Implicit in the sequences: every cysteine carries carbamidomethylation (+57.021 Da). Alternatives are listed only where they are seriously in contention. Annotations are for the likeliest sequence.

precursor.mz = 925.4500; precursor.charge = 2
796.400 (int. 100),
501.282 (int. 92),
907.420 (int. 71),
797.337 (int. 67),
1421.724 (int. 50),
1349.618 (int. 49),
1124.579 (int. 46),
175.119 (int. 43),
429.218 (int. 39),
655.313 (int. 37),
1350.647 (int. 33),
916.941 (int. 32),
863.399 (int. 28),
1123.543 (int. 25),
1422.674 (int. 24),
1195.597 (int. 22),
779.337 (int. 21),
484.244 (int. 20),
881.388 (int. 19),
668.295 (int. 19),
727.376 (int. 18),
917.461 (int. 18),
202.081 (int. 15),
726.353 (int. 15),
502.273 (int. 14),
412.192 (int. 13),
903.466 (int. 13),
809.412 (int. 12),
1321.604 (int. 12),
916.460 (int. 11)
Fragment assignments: y1+ = 175.119, y5+ = 501.282, y7+ = 727.376, y12+ = 1124.579, y13+ = 1195.597, y15+ = 1421.724, b2+ = 202.081, b4+ = 429.218, b6+ = 655.313, b7+ = 726.353, b12+ = 1123.543, b14+ = 1349.618, y5-NH3+ = 484.244, b4-NH3+ = 412.192, b9-NH3+ = 863.399, precursor-H2O++ = 916.460, precursor-NH3++ = 916.941
Assignment: NSARPEAPGTAAPEPASAR
P(correct): 90%
Other candidates: -
PTMs: none; Calculated mass: 1848.9078 Da; Matched intensity: 57%; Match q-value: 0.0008; Protein match: Synaptopodin 2-like (Synpo2l, A0A8I5ZSY9); Protein positions: 627-645; Order not shown by the fragments: N1-S2, A3-R4, P5-E6, P8-A12, P13-E14, P15-A18

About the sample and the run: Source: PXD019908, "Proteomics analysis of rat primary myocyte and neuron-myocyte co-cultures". The analysed material came from Rattus norvegicus. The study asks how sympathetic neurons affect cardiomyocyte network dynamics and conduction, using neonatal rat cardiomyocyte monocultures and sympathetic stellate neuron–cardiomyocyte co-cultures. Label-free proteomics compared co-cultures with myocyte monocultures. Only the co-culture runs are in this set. Sample conditions: material: neonatal cardiomyocyte and sympathetic neuron co-culture cells; treatment: co-culture with sympathetic stellate neurons. The protease used was trypsin. The instrument in this experiment was Q Exactive.